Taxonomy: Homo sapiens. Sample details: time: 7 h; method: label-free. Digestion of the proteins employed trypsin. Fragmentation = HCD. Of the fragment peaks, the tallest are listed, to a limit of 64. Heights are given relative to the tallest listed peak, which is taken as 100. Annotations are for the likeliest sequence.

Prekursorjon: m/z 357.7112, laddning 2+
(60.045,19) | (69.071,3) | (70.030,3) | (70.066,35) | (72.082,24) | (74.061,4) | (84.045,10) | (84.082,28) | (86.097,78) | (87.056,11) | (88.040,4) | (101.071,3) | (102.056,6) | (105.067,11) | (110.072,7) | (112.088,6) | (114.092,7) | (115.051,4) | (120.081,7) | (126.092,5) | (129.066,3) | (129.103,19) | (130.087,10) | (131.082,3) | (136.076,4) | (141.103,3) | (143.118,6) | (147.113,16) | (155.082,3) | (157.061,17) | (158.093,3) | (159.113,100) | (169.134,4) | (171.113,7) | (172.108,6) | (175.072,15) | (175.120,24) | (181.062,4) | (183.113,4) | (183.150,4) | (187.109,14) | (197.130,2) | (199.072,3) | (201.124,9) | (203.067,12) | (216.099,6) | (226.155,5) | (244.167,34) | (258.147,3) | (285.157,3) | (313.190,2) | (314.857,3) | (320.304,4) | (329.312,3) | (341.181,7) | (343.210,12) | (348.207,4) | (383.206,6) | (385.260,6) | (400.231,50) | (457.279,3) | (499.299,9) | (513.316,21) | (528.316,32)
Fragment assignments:
  147.113 y1 +K
  244.167 y2 +P
  457.279 y4 +VN
  528.316 y5 +A
  187.109 b2 +SV
  258.147 b3 +A
  129.103 y1-H2O
  130.087 y1-NH3
  226.155 y2-H2O
  341.181 y3-NH3
  60.045 a1
  159.113 a2
  285.157 internal AVN
  70.066 Imm-P
  72.082 Imm-V
  84.082 Imm-K-NH3
  87.056 Imm-N
Possible peptides:
1. SVAVNPK | medium, 80%
Neutral mass: 713.408 Da